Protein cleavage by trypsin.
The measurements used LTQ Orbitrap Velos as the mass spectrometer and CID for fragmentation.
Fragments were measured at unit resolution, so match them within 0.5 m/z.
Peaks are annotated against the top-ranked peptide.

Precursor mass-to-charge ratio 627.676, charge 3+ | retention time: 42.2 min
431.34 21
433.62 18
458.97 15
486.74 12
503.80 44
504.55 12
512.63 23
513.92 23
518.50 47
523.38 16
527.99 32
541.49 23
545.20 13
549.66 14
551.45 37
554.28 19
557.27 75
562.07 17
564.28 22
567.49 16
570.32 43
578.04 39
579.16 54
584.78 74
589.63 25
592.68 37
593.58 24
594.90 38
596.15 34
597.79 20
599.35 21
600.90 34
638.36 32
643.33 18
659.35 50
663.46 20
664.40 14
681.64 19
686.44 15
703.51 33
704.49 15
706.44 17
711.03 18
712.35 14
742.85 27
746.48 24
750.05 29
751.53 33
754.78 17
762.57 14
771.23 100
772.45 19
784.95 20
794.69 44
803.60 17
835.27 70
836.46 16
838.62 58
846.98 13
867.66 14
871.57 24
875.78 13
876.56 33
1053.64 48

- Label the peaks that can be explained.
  {"y14²⁺": 771.23, "y15²⁺": 835.27, "y7": 838.62, "b16³⁺": 579.16, "y9²⁺": 503.80, "y6": 751.53, "y5": 638.36, "b7": 746.48, "b15²⁺": 803.60, "y4": 567.49, "b9²⁺": 486.74}

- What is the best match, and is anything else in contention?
  1. LVKGAYNEPASIAYKEK, confident

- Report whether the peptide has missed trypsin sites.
  Cleavage did not occur after K3 and K15; the total is 2.

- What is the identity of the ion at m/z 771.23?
  The ion y14²⁺ gives the peak at m/z 771.23; it corresponds to the last 14 residues (GAYNEPASIAYKEK), charge 2+.

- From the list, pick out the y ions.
  y4, y5, y6, y7, y9, y14 and y15.